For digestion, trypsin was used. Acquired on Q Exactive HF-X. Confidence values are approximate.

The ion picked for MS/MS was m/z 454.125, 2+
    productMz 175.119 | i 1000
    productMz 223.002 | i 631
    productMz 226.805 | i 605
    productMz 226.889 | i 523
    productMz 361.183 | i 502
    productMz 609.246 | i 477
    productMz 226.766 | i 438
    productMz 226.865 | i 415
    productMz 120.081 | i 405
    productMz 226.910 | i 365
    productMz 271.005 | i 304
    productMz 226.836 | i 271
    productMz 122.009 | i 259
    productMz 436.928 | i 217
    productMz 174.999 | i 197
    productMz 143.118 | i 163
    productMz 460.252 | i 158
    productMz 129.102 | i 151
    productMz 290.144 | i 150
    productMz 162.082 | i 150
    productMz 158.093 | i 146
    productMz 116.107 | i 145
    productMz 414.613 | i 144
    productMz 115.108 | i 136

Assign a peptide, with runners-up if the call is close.
C[Methylthio]C[Methylthio]C[Methylthio]VADR, 0.99

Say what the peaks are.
{"122.009": "a1", "158.093": "y1-NH3", "175.119": "y1", "271.005": "a2", "290.144": "y2", "361.183": "y3", "460.252": "y4", "609.246": "y5"}